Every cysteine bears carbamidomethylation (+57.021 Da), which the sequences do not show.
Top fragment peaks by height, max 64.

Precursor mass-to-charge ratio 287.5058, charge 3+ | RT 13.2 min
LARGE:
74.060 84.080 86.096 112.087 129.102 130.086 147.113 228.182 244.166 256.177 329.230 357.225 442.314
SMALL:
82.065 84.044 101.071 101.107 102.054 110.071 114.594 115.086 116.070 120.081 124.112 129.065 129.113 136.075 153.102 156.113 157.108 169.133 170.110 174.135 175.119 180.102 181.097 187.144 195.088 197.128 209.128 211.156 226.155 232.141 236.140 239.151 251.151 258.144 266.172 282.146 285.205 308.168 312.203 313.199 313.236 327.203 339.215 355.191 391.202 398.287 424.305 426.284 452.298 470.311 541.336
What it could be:
1) RVTIM[Oxidation]PK, likely
2) RVTLM[Oxidation]PK, long shot
Measured neutral mass: 859.496 Da
Annotation (best match):
  86.096 imm. L/I
  244.166 y2
  84.080 imm. K-17
  228.182 a2
  357.225 b3
  256.177 b2
  147.113 y1
  129.102 y1-18
  74.060 y1^2+
  112.087 imm. R-17
  442.314 a4
  130.086 y1-17
  329.230 a3
  327.203 y3-64
  339.215 b3-18
  391.202 y3
  226.155 y2-18
  120.081 b2-17^2+
  470.311 b4
  239.151 b2-17
  101.107 imm. K
  452.298 b4-18
  170.110 b3-18^2+
  266.172 precursor-64^3+
  541.336 y5-64
  129.113 a1

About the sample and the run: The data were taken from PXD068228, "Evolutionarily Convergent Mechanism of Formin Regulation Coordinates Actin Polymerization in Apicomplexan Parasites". Material from Toxoplasma gondii ME49 was analysed. Sample details: strain: ME49; extract: in-gel tryptic digest. The enzyme used for digestion was trypsin. The peptides were measured on Orbitrap Eclipse.